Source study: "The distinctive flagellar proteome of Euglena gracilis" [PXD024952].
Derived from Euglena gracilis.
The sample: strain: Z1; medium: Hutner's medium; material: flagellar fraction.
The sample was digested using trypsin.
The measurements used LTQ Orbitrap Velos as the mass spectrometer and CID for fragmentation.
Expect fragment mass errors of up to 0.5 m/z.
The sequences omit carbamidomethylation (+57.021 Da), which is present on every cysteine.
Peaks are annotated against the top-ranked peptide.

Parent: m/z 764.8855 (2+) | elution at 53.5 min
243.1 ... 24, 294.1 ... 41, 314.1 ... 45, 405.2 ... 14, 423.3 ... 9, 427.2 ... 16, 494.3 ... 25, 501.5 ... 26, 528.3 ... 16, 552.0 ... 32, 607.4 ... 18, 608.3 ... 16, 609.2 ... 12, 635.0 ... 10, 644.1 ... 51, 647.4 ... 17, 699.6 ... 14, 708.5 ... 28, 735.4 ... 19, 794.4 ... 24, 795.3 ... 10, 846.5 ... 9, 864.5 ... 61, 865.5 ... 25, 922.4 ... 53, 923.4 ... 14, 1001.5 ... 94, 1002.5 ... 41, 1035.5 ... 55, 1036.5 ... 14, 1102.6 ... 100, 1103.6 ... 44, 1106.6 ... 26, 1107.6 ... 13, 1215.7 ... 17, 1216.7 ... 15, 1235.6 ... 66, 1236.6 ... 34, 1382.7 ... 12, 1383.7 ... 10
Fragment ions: 294.1 = y2; 423.3 = y3; 494.3 = y4; 607.4 = y5; 735.4 = y6; 864.5 = y7; 1001.5 = y8; 501.5 = y8++; 1102.6 = y9; 552.0 = y9++; 1215.7 = y10; 644.1 = y11++; 708.5 = y12++; 243.1 = b2; 314.1 = b3; 427.2 = b4; 528.3 = b5; 794.4 = b7; 922.4 = b8; 1035.5 = b9; 1106.6 = b10; 1235.6 = b11; 1382.7 = b12; 405.2 = y3-H2O; 846.5 = y7-H2O; 635.0 = y11-H2O++; 699.6 = y12-H2O++; 647.4 = b6-H2O; 795.3 = b7 iso1; 865.5 = y7 iso1; 923.4 = b8 iso1; 1002.5 = y8 iso1; 1036.5 = b9 iso1; 1103.6 = y9 iso1; 1107.6 = b10 iso1; 1216.7 = y10 iso1; 1236.6 = b11 iso1; 1383.7 = b12 iso1
Peptide call: (ac)-AEALTHEQIAEFK
Estimated confidence: 0.99
PTMs: acetylation on the N-terminus; Molecular formula: C68H105N17O23; Error: -0.3 ppm; Cleavages seen: 12 of 12; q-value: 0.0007; Observed mass: 1527.756 Da